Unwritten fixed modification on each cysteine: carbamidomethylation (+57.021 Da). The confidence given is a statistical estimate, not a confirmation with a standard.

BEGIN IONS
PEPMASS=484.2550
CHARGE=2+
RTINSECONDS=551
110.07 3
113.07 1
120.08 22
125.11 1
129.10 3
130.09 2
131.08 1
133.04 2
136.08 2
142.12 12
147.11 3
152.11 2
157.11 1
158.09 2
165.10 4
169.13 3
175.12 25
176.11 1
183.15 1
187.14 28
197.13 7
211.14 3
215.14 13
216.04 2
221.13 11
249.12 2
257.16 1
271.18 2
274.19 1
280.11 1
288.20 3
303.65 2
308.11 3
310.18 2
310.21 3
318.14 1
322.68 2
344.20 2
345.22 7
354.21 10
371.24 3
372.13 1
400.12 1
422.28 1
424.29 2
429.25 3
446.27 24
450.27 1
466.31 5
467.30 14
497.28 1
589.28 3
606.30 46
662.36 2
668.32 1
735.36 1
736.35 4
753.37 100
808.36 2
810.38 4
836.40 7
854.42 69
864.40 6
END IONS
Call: ITFCTGIR [99%]
Elemental formula: C42H70N12O12S | Calculated mass: 966.4957 Da | Share of listed intensity explained: 78% | Backbone bonds with an ion: 7 of 7 | Stretches of unproven order: none
Marked peaks: immonium F (120.08) | immonium C(cam) (133.04) | y1-H2O (157.11) | y1-NH3 (158.09) | y1 (175.12) | a2 (187.14) | b2-H2O (197.13) | b2 (215.14) | int TF-CO (221.13) | int TF (249.12) | y2-NH3 (271.18) | int FC-CO (280.11) | y2 (288.20) | y5^2 (303.65) | int FC (308.11) | b3-H2O (344.20) | y3 (345.22) | y4-NH3 (429.25) | y4 (446.27) | y5-NH3 (589.28) | y5 (606.30) | y6-H2O (735.36) | y6-NH3 (736.35) | y6 (753.37) | y7-H2O (836.40) | y7 (854.42)

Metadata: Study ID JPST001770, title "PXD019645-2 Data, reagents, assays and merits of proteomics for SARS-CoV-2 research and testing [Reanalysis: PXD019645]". Digestion protease: trypsin. Analysis was carried out on Orbitrap Fusion Lumos.